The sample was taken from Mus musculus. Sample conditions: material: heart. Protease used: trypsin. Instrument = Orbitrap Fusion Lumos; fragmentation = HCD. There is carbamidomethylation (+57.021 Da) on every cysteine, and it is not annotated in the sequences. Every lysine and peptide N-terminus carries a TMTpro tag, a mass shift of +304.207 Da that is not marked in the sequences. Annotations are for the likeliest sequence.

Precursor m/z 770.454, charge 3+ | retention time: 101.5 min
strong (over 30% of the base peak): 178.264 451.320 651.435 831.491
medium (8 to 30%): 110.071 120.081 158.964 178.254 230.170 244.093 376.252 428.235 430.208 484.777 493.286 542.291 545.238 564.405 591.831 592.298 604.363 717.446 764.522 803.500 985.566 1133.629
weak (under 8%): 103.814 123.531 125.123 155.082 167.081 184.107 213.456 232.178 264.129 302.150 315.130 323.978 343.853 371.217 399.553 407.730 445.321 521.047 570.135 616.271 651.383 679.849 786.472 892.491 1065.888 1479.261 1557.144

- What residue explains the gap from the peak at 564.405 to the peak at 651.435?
  Peak-to-peak difference 87.030; matches serine (S), residue mass 87.032.

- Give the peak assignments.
  451.32 -> y_1, 564.41 -> y_2, 651.44 -> y_3, 764.52 -> y_4, 376.25 -> b_1, 604.36 -> b_3, 717.45 -> b_4, 831.49 -> b_5, 985.57 -> b_7, 803.50 -> a_5, 155.08 -> PG internal, 244.09 -> QD internal, 302.15 -> PGF internal, 315.13 -> QDA internal, 430.21 -> PGFQ internal, 545.24 -> PGFQD internal, 616.27 -> PGFQDA internal, 120.08 -> immonium F

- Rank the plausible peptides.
  ALDLNPGFQDAVLSLK
Match probability: 99%
Other candidates: none found

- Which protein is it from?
  Tetratricopeptide repeat protein 32 (Ttc32, Q9DAC7), residues 115 to 130.

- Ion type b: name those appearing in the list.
  b1, b3, b4, b5 and b7.

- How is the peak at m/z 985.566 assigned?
  The peak at m/z 985.566 is assigned to b_7, which represents the first 7 residues (ALDLNPG), charge 1+.

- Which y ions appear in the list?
  y1, y2, y3 and y4.